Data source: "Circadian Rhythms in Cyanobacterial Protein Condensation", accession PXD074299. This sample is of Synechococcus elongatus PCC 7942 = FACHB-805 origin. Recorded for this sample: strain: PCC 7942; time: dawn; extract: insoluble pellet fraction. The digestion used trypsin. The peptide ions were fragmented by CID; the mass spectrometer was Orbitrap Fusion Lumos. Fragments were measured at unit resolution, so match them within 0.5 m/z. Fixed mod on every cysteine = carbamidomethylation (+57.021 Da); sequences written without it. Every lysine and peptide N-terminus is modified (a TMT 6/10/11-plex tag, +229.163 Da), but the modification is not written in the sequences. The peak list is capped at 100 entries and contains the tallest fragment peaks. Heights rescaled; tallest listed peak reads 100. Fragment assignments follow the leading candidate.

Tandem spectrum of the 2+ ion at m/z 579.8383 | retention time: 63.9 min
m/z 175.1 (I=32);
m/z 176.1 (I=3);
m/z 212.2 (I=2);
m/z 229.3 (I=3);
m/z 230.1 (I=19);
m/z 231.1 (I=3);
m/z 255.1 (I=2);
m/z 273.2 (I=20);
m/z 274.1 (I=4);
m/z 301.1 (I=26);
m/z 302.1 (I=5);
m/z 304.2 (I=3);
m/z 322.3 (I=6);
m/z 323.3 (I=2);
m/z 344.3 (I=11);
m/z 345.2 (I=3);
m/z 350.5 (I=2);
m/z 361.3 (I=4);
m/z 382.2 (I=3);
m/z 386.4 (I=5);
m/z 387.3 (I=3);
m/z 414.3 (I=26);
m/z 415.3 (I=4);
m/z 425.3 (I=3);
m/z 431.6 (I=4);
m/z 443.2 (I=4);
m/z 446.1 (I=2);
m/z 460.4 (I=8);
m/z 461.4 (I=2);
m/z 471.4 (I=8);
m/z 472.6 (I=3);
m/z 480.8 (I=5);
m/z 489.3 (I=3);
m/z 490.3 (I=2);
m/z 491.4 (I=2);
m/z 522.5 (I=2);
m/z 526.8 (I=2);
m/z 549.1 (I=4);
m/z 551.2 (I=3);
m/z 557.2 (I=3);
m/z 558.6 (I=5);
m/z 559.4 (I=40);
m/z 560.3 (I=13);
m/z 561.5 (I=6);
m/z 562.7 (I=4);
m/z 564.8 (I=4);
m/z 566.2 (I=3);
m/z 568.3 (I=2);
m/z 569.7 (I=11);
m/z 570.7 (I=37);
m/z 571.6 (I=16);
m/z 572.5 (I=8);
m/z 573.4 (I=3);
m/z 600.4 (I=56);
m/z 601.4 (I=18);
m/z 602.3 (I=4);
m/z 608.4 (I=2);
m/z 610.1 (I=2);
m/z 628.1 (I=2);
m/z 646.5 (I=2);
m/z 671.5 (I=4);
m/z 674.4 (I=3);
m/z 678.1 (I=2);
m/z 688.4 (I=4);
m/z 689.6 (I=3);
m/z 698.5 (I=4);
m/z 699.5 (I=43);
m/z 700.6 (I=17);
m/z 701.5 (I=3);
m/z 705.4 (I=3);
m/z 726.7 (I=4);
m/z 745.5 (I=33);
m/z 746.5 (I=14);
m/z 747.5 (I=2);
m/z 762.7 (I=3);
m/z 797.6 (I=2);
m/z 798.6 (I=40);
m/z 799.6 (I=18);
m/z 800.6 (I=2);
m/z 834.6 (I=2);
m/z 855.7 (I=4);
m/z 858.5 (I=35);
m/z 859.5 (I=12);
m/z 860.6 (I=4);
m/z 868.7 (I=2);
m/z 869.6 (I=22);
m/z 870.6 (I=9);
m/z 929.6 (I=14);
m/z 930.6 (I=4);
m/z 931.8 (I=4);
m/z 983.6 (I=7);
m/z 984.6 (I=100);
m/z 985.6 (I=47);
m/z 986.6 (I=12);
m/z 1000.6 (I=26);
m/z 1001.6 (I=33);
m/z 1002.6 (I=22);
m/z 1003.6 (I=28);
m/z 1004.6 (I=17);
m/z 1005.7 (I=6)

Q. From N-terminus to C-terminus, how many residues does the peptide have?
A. A total of 9 residues.

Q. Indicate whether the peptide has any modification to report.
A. No, there is none to report.

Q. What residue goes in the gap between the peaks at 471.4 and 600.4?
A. The gap equals 129.0 and corresponds to glutamate (E), which has a residue mass of 129.0.

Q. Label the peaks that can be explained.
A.
mz,ion
175.1,y1 +R
361.3,y3 +AD
460.4,y4 +V
559.4,y5 +V
688.4,y6 +E
745.5,y7 +G
858.5,y8 +L
301.1,b1 +A
414.3,b2 +L
471.4,b3 +G
600.4,b4 +E
699.5,b5 +V
798.6,b6 +V
869.6,b7 +A
984.6,b8 +D
344.3,y3-NH3
386.4,a2
273.2,a1 or y2-NH3
570.7,prec-H2O++
415.3,b2 M+1
461.4,y4 M+1
472.6,b3 M+1
560.3,y5 M+1
601.4,b4 M+1
700.6,b5 M+1
746.5,y7 M+1
799.6,b6 M+1
859.5,y8 M+1
870.6,b7 M+1
985.6,b8 M+1

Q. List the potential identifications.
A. ALGEVVADR, firm

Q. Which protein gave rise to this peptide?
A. Uncharacterized protein (Synpcc7942_0867, Q31PX2), residues 32 to 40.

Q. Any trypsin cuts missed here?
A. The peptide contains none.

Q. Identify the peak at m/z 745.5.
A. Peak m/z 745.5 -> y7: the last 7 residues (GEVVADR), charge 1+.

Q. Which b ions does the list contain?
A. b1, b2, b3, b4, b5, b6, b7 and b8.